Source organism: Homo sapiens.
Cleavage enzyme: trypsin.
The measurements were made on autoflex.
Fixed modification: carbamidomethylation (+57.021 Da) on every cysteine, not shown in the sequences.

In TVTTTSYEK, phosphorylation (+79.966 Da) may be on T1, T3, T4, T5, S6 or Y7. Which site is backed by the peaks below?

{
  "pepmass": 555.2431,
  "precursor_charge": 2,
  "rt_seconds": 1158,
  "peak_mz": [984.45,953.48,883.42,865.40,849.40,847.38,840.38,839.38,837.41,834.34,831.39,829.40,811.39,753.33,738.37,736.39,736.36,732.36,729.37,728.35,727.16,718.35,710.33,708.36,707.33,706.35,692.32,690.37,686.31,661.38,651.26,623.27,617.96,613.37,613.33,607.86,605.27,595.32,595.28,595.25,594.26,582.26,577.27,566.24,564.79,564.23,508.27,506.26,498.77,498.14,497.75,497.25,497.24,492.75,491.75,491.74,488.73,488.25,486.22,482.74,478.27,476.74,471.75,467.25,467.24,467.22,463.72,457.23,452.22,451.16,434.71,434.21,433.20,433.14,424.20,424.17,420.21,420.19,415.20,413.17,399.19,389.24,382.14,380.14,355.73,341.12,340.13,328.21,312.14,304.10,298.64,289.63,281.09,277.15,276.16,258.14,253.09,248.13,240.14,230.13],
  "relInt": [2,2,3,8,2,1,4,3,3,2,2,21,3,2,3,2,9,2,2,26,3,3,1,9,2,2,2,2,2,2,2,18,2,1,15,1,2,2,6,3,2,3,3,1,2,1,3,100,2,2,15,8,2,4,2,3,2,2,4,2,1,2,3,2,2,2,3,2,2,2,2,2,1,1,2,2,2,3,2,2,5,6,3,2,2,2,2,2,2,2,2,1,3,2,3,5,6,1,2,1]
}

The modification is assigned to T1: T[Phospho]VTTTSYEK. T1 fits b2 at 281.09, y7++ at 415.20 and y7 at 829.40; the alternative, T3, fails to. The modification must be on T1, not on T4, to fit b2 at 281.09, y6 at 728.35 and y7 at 829.40. b2 at 281.09, y6 at 728.35 and y7 at 829.40 will fit T1 but will not fit T5.

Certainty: fairly high
Peak labels: 253.09 (a2) | 258.14 (y2-H2O) | 276.16 (y2) | 281.09 (b2) | 382.14 (b3) | 415.20 (y7++) | 506.26 (parent-H3PO4++) | 710.33 (y6-H2O) | 728.35 (y6) | 736.36 (b7-H3PO4) | 811.39 (y7-H2O) | 829.40 (y7) | 834.34 (b7) | 865.40 (b8-H3PO4)